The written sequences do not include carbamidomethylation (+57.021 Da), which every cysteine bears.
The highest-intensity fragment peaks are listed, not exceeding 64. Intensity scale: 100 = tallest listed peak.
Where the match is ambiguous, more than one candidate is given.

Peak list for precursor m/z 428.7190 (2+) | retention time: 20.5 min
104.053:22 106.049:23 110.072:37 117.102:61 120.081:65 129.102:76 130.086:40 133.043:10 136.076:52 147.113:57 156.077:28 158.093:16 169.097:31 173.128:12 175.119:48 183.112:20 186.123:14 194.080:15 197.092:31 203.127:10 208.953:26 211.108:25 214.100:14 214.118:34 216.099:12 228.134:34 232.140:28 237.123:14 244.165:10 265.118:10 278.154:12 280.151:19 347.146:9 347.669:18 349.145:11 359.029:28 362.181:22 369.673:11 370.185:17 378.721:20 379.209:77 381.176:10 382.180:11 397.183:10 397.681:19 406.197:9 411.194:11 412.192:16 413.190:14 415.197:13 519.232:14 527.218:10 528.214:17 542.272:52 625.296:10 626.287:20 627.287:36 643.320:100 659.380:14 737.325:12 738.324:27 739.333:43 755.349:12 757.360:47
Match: VNTYFGR
Confidence: 99%
Modifications: none; Elemental formula: C39H57N11O11; Calculated mass: 855.4239 Da; Precursor mass error: -0.5 ppm; Intensity explained: 37%; Order not fixed by the main ion series: none
Peak labels: 175.119 (y(1)) | 232.140 (y(2)) | 379.209 (y(3)) | 542.272 (y(4)) | 643.320 (y(5)) | 757.360 (y(6)) | 214.118 (b(2)) | 625.296 (b(5)) | 158.093 (y(1)-17) | 362.181 (y(3)-17) | 626.287 (y(5)-17) | 197.092 (b(2)-17) | 186.123 (a(2)) | 120.081 (imm(F)) | 136.076 (imm(Y))

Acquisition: The sample was sourced from Salmo salar. Sample conditions: material: blood serum. The sample was digested using trypsin. Setup: Q Exactive, HCD.